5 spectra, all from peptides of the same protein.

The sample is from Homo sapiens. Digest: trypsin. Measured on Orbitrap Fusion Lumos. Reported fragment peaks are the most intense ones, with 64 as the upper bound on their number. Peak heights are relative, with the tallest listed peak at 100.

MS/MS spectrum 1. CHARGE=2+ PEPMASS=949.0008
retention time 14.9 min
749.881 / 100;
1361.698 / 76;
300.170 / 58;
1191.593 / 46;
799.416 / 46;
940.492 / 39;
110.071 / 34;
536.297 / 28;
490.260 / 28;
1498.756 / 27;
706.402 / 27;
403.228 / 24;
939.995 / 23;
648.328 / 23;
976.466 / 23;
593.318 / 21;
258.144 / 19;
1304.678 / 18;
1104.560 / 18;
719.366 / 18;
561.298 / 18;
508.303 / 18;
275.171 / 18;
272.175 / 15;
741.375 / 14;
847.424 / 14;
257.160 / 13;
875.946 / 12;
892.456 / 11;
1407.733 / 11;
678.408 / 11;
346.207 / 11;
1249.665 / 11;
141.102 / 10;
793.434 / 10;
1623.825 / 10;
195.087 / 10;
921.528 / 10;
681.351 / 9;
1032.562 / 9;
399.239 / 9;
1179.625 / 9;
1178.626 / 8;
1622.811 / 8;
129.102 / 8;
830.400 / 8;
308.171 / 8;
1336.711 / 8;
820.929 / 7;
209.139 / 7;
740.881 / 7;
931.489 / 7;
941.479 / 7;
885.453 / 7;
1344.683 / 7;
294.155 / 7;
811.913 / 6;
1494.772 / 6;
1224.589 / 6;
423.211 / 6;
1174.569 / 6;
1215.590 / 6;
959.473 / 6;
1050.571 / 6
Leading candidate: LWVHGLSKEQASASGAQK, 0.99
Peak annotations:
749.881 / 100 y15²⁺;
1361.698 / 76 y14;
300.170 / 58 b2;
1191.593 / 46 y12;
799.416 / 46 y16²⁺;
940.492 / 39 prec-NH3²⁺;
110.071 / 34 imm(H);
536.297 / 28 b4;
490.260 / 28 y5;
1498.756 / 27 y15;
706.402 / 27 b6;
403.228 / 24 y4;
939.995 / 23 prec-H2O²⁺;
648.328 / 23 y7;
976.466 / 23 y10;
593.318 / 21 b5;
258.144 / 19 y2-NH3;
1304.678 / 18 y13;
1104.560 / 18 y11;
719.366 / 18 y8;
561.298 / 18 y6;
508.303 / 18 a4;
275.171 / 18 y2;
272.175 / 15 a2;
741.375 / 14 y15-NH3²⁺;
847.424 / 14 y9;
257.160 / 13 y2-H2O;
875.946 / 12 b17²⁺;
892.456 / 11 y17²⁺;
1407.733 / 11 b13;
678.408 / 11 a6;
346.207 / 11 y3;
1249.665 / 11 b11;
141.102 / 10 unknown;
793.434 / 10 b7;
1623.825 / 10 b16 isotope;
195.087 / 10 int HG;
921.528 / 10 b8;
681.351 / 9 y14²⁺;
1032.562 / 9 b9-H2O;
399.239 / 9 b3;
1179.625 / 9 b10 isotope;
1178.626 / 8 b10;
1622.811 / 8 b16;
129.102 / 8 y1-H2O;
830.400 / 8 y9-NH3;
308.171 / 8 int HGL;
1336.711 / 8 unknown;
820.929 / 7 unknown;
209.139 / 7 unknown;
740.881 / 7 y15-H2O²⁺;
931.489 / 7 unknown;
941.479 / 7 unknown;
885.453 / 7 unknown;
1344.683 / 7 y14-NH3;
294.155 / 7 int VHG;
811.913 / 6 b16²⁺;
1494.772 / 6 b14;
1224.589 / 6 unknown;
423.211 / 6 int WVH;
1174.569 / 6 y12-NH3;
1215.590 / 6 unknown;
959.473 / 6 unknown;
1050.571 / 6 b9

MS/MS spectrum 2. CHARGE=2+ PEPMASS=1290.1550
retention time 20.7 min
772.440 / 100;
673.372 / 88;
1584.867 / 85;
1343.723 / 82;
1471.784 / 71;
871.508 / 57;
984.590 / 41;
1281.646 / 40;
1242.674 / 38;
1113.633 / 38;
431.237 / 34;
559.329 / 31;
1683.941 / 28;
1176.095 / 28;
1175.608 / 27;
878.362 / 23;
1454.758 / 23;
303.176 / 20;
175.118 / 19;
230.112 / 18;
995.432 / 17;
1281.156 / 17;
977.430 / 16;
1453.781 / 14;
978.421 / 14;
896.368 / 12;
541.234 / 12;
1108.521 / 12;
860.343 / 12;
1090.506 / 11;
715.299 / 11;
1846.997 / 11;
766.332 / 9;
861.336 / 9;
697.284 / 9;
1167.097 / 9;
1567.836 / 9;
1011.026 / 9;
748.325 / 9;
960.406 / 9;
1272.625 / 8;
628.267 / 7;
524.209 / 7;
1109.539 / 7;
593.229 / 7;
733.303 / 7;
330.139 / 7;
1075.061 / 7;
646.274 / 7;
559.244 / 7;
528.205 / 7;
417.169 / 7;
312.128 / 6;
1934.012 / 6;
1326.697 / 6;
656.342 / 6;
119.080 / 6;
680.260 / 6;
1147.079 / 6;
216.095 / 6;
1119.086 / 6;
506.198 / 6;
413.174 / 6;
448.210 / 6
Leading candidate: TQGGSQSSYVLQTEELVVNKQQR, 0.99
Peak annotations:
772.440 / 100 y6;
673.372 / 88 y5;
1584.867 / 85 y13;
1343.723 / 82 y11;
1471.784 / 71 y12;
871.508 / 57 y7;
984.590 / 41 y8;
1281.646 / 40 prec-NH3²⁺;
1242.674 / 38 y10;
1113.633 / 38 y9;
431.237 / 34 y3;
559.329 / 31 y4;
1683.941 / 28 y14;
1176.095 / 28 unknown;
1175.608 / 27 y21²⁺;
878.362 / 23 b9-H2O;
1454.758 / 23 y12-NH3;
303.176 / 20 y2;
175.118 / 19 y1;
230.112 / 18 b2;
995.432 / 17 b10;
1281.156 / 17 prec-H2O²⁺;
977.430 / 16 b10-H2O;
1453.781 / 14 y12-H2O;
978.421 / 14 b10-NH3;
896.368 / 12 b9;
541.234 / 12 b6-H2O;
1108.521 / 12 b11;
860.343 / 12 unknown;
1090.506 / 11 b11-H2O;
715.299 / 11 b8-H2O;
1846.997 / 11 y15;
766.332 / 9 unknown;
861.336 / 9 unknown;
697.284 / 9 unknown;
1167.097 / 9 y21-NH3²⁺;
1567.836 / 9 y13-NH3;
1011.026 / 9 y17²⁺;
748.325 / 9 unknown;
960.406 / 9 unknown;
1272.625 / 8 unknown;
628.267 / 7 b7-H2O;
524.209 / 7 unknown;
1109.539 / 7 unknown;
593.229 / 7 unknown;
733.303 / 7 b8;
330.139 / 7 int QGGS;
1075.061 / 7 unknown;
646.274 / 7 b7;
559.244 / 7 b6;
528.205 / 7 unknown;
417.169 / 7 unknown;
312.128 / 6 unknown;
1934.012 / 6 y16;
1326.697 / 6 y11-NH3;
656.342 / 6 y5-NH3;
119.080 / 6 unknown;
680.260 / 6 unknown;
1147.079 / 6 y20²⁺;
216.095 / 6 int SQ;
1119.086 / 6 unknown;
506.198 / 6 unknown;
413.174 / 6 b5-H2O;
448.210 / 6 unknown

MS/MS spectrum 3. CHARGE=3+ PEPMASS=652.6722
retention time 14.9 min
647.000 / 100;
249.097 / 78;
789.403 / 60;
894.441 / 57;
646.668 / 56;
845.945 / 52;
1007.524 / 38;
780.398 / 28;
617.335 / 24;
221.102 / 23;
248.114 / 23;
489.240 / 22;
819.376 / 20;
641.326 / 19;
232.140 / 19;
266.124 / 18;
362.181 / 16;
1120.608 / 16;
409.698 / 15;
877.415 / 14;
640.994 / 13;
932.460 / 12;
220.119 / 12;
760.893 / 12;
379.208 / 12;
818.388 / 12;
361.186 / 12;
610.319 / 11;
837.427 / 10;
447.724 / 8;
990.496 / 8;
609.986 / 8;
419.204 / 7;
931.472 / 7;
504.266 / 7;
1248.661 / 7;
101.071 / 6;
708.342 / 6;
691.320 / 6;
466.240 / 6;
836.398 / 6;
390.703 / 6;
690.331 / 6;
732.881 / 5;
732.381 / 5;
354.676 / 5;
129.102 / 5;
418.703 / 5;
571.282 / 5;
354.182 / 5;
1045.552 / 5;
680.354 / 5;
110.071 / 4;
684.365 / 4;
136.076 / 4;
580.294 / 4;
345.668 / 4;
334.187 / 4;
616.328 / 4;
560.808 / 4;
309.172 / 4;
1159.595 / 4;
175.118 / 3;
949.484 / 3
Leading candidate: QHLGGSQQLLNYKQEGR, 0.99
Peak annotations:
647.000 / 100 prec-NH3³⁺;
249.097 / 78 b2-NH3;
789.403 / 60 y14²⁺;
894.441 / 57 y7;
646.668 / 56 prec-H2O³⁺;
845.945 / 52 y15²⁺;
1007.524 / 38 y8;
780.398 / 28 y6;
617.335 / 24 y5;
221.102 / 23 unknown;
248.114 / 23 b2-H2O;
489.240 / 22 y4;
819.376 / 20 b8-NH3;
641.326 / 19 unknown;
232.140 / 19 y2;
266.124 / 18 b2;
362.181 / 16 b3-NH3;
1120.608 / 16 y9;
409.698 / 15 b8-H2O²⁺;
877.415 / 14 y7-NH3;
640.994 / 13 unknown;
932.460 / 12 b9-NH3;
220.119 / 12 unknown;
760.893 / 12 y13²⁺;
379.208 / 12 b3;
818.388 / 12 b8-H2O;
361.186 / 12 y3;
610.319 / 11 y16³⁺ isotope;
837.427 / 10 y15-NH3²⁺;
447.724 / 8 y7²⁺;
990.496 / 8 y8-NH3;
609.986 / 8 y16³⁺;
419.204 / 7 b4-NH3;
931.472 / 7 b9-H2O;
504.266 / 7 y8²⁺;
1248.661 / 7 y10;
101.071 / 6 a1;
708.342 / 6 b7;
691.320 / 6 b7-NH3;
466.240 / 6 b9-H2O²⁺;
836.398 / 6 b8;
390.703 / 6 y6²⁺;
690.331 / 6 b7-H2O;
732.881 / 5 y12²⁺ isotope;
732.381 / 5 y12²⁺;
354.676 / 5 b7²⁺;
129.102 / 5 unknown;
418.703 / 5 b8²⁺;
571.282 / 5 unknown;
354.182 / 5 unknown;
1045.552 / 5 unknown;
680.354 / 5 y11-NH3²⁺;
110.071 / 4 imm(H);
684.365 / 4 unknown;
136.076 / 4 imm(Y);
580.294 / 4 unknown;
345.668 / 4 b7-H2O²⁺;
334.187 / 4 unknown;
616.328 / 4 y10-NH3²⁺;
560.808 / 4 y9²⁺;
309.172 / 4 y5²⁺;
1159.595 / 4 unknown;
175.118 / 3 y1;
949.484 / 3 b9

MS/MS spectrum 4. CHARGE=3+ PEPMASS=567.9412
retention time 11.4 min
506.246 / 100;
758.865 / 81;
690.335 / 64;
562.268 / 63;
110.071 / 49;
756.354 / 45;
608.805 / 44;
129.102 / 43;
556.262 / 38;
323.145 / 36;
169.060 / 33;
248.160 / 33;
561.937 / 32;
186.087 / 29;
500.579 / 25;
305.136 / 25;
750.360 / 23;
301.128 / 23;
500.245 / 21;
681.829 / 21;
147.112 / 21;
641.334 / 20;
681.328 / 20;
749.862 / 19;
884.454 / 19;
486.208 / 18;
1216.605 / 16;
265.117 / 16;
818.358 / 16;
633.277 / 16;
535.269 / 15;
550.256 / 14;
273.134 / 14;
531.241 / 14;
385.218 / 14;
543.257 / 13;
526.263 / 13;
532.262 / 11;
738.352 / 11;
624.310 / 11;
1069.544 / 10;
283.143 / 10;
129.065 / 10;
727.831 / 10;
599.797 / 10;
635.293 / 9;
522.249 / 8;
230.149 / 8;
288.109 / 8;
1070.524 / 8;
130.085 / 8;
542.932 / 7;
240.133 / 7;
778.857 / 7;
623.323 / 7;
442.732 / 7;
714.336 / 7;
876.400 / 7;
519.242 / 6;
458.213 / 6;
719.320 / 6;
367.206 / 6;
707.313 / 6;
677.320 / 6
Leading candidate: GQHYFGQKDQQHTK, 0.99
Peak annotations:
506.246 / 100 y12³⁺;
758.865 / 81 y12²⁺;
690.335 / 64 y11²⁺;
562.268 / 63 prec-NH3³⁺;
110.071 / 49 imm(H);
756.354 / 45 y6;
608.805 / 44 y10²⁺;
129.102 / 43 y1-H2O;
556.262 / 38 unknown;
323.145 / 36 b3;
169.060 / 33 b2-NH3;
248.160 / 33 y2;
561.937 / 32 prec-H2O³⁺;
186.087 / 29 b2;
500.579 / 25 unknown;
305.136 / 25 b3-H2O;
750.360 / 23 y12-NH3²⁺;
301.128 / 23 int HY;
500.245 / 21 int QKDQ;
681.829 / 21 y11-NH3²⁺;
147.112 / 21 y1;
641.334 / 20 y5;
681.328 / 20 y11-H2O²⁺;
749.862 / 19 y12-H2O²⁺;
884.454 / 19 y7;
486.208 / 18 b4;
1216.605 / 16 y10;
265.117 / 16 unknown;
818.358 / 16 b7;
633.277 / 16 b5;
535.269 / 15 y9²⁺;
550.256 / 14 unknown;
273.134 / 14 int HY-CO;
531.241 / 14 b9²⁺;
385.218 / 14 y3;
543.257 / 13 unknown;
526.263 / 13 y9-H2O²⁺;
532.262 / 11 unknown;
738.352 / 11 y6-H2O;
624.310 / 11 y5-NH3;
1069.544 / 10 y9;
283.143 / 10 unknown;
129.065 / 10 unknown;
727.831 / 10 b12²⁺;
599.797 / 10 y10-H2O²⁺;
635.293 / 9 unknown;
522.249 / 8 unknown;
230.149 / 8 y2-H2O;
288.109 / 8 unknown;
1070.524 / 8 unknown;
130.085 / 8 y1-NH3;
542.932 / 7 unknown;
240.133 / 7 unknown;
778.857 / 7 unknown;
623.323 / 7 y5-H2O;
442.732 / 7 y7²⁺;
714.336 / 7 unknown;
876.400 / 7 unknown;
519.242 / 6 unknown;
458.213 / 6 a4;
719.320 / 6 b12-NH3²⁺;
367.206 / 6 y3-H2O;
707.313 / 6 unknown;
677.320 / 6 unknown

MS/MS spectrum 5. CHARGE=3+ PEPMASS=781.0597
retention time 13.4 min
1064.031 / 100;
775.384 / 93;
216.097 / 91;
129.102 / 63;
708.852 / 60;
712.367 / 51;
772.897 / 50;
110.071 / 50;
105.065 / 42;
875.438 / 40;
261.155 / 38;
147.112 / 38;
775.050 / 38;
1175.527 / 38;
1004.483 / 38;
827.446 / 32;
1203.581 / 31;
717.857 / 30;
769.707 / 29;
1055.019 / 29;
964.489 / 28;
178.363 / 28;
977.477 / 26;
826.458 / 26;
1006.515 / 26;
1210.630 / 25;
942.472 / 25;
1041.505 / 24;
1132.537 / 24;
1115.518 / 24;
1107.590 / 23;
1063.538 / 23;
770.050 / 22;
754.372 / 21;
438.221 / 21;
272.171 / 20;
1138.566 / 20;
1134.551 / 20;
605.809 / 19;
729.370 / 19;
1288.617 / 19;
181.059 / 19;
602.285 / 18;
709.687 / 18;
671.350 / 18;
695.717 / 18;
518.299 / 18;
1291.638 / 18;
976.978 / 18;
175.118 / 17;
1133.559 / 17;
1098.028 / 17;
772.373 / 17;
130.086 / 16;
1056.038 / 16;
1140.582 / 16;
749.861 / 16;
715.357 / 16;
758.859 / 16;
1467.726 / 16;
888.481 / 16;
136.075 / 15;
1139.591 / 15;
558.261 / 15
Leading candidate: SQNQVRIPSQAQEYGHKENK, 0.99
Peak annotations:
1064.031 / 100 unknown;
775.384 / 93 prec-NH3³⁺;
216.097 / 91 b2;
129.102 / 63 y1-H2O;
708.852 / 60 unknown;
712.367 / 51 y6;
772.897 / 50 unknown;
110.071 / 50 imm(H);
105.065 / 42 unknown;
875.438 / 40 y7;
261.155 / 38 y2;
147.112 / 38 y1;
775.050 / 38 prec-H2O³⁺;
1175.527 / 38 unknown;
1004.483 / 38 y8;
827.446 / 32 unknown;
1203.581 / 31 y10;
717.857 / 30 unknown;
769.707 / 29 unknown;
1055.019 / 29 y18-NH3²⁺;
964.489 / 28 unknown;
178.363 / 28 unknown;
977.477 / 26 unknown;
826.458 / 26 b7;
1006.515 / 26 y17²⁺;
1210.630 / 25 unknown;
942.472 / 25 y16²⁺;
1041.505 / 24 unknown;
1132.537 / 24 y9;
1115.518 / 24 y9-NH3;
1107.590 / 23 unknown;
1063.538 / 23 y18²⁺;
770.050 / 22 unknown;
754.372 / 21 unknown;
438.221 / 21 y7²⁺;
272.171 / 20 unknown;
1138.566 / 20 unknown;
1134.551 / 20 unknown;
605.809 / 19 unknown;
729.370 / 19 unknown;
1288.617 / 19 unknown;
181.059 / 19 unknown;
602.285 / 18 y10²⁺;
709.687 / 18 unknown;
671.350 / 18 y17³⁺;
695.717 / 18 unknown;
518.299 / 18 y4;
1291.638 / 18 unknown;
976.978 / 18 unknown;
175.118 / 17 unknown;
1133.559 / 17 unknown;
1098.028 / 17 b19²⁺;
772.373 / 17 unknown;
130.086 / 16 y1-NH3;
1056.038 / 16 unknown;
1140.582 / 16 unknown;
749.861 / 16 y13-NH3²⁺;
715.357 / 16 unknown;
758.859 / 16 unknown;
1467.726 / 16 unknown;
888.481 / 16 unknown;
136.075 / 15 imm(Y);
1139.591 / 15 unknown;
558.261 / 15 y9-NH3²⁺

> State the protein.
Semenogelin-2 (SEMG2, Q02383).

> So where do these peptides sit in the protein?
GQHYFGQKDQQHTK (45-58), QHLGGSQQLLNYKQEGR (98-114), LWVHGLSKEQASASGAQK (166-183), TQGGSQSSYVLQTEELVVNKQQR (186-208), SQNQVRIPSQAQEYGHKENK (386-405).

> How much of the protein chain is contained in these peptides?
Covered: 92 of 582 residues = 16%.